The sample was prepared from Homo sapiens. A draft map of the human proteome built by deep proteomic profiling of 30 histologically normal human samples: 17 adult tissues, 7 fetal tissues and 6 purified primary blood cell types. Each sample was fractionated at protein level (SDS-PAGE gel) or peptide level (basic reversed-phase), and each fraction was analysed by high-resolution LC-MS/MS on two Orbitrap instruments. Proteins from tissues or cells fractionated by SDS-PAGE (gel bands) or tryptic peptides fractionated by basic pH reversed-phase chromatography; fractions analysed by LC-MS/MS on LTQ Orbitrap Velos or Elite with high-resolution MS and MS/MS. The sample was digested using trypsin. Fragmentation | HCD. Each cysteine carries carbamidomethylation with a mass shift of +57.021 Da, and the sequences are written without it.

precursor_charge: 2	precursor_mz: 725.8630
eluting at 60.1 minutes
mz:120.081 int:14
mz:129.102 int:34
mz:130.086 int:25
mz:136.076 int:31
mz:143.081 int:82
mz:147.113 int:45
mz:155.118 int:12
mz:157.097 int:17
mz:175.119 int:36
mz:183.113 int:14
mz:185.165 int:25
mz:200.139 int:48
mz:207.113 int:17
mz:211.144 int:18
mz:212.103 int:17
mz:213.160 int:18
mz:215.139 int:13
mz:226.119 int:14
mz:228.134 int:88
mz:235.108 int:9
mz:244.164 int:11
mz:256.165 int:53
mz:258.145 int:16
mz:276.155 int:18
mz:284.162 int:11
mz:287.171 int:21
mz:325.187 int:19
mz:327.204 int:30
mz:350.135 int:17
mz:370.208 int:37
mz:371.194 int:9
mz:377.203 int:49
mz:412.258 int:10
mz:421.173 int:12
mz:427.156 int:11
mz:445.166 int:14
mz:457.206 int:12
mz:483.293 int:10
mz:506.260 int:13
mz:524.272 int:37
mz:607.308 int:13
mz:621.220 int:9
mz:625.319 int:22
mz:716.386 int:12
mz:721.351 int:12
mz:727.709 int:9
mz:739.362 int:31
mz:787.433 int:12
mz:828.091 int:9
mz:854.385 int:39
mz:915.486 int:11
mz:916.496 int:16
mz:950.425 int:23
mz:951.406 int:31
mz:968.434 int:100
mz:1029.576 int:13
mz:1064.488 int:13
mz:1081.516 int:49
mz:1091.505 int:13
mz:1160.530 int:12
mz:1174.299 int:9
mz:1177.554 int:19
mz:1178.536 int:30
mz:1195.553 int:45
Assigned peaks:
120.081,Imm-F
129.102,y1-18
130.086,y1-17
143.081,b1
147.113,y1
200.139,internal IN-28
228.134,internal IN
256.165,b2
258.145,y2-18
276.155,y2
370.208,b3
377.203,y3
445.166,internal NDNT
457.206,internal NLND
483.293,b4
506.260,y4-18
524.272,y4
607.308,y5-18
625.319,y5
721.351,y6-18
739.362,y6
854.385,y7
950.425,y8-18
951.406,y8-17
968.434,y8
1064.488,y9-17
1081.516,y9
1177.554,y10-18
1178.536,y10-17
1195.553,y10
Assignment: (carb)-VINLNDNTFTEK
How sure: 0.99
Modified residues: carbamylation on the N-terminus
Molecular formula: C62H99N17O23
Mass error: +1.0 ppm
From protein: Ran GTPase-activating protein 1 (RANGAP1, P46060)
Residues: 240-251
Neutral mass: 1449.711 Da
Order not fixed by the main ion series: none